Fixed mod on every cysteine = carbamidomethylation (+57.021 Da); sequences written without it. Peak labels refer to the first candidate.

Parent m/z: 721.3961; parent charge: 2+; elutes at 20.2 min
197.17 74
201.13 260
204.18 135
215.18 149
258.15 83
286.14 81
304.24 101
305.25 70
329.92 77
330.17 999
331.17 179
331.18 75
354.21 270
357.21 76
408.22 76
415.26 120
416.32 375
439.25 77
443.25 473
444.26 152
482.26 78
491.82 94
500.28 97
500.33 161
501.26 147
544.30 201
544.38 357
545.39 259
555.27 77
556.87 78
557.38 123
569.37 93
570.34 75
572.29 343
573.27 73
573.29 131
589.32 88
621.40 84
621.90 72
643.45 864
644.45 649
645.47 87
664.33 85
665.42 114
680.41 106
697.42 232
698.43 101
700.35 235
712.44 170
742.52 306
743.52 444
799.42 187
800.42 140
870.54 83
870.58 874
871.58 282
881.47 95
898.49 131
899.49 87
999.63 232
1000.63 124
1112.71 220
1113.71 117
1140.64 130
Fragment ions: 201.13: b2, 204.18: y2, 330.17: b3, 415.26: a4, 416.32: y4, 443.25: b4, 444.26: b4 iso1, 500.33: y9(2+), 544.38: y5, 555.27: b5-17, 556.87: y10(2+), 572.29: b5, 573.27: b5 iso1, 621.40: y11(2+), 643.45: y6, 700.35: b6, 712.44: prec-18(2+), 742.52: y7, 799.42: b7, 870.58: y8, 871.58: y8 iso1, 881.47: b8-17, 898.49: b8, 899.49: b8 iso1, 999.63: y9, 1000.63: y9 iso1, 1112.71: y10, 1113.71: y10 iso1
Sequence: AEELEQVVQLVGK
Est. probability: 0.99
Modifications: none | Calculated mass: 1440.7824 Da | Error: -3.3 ppm | Explained intensity: 60% | Bond coverage: 9 of 12 | Protein: V-type proton ATPase catalytic subunit A (VMA1, P17255) | Residues: 947-959 | Species: Saccharomyces cerevisiae | Observed mass: 1440.778 Da | Peptide ends: one end was not made by the enzyme

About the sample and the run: Species: Saccharomyces cerevisiae. Vacuoles isolated from stationary-phase yeast cells; label-free LC-MS/MS acquired on Orbitrap Eclipse and timsTOF Pro for cross-validation. Protein cleavage by trypsin. Low-resolution MS/MS; allow 0.5 m/z on fragment masses.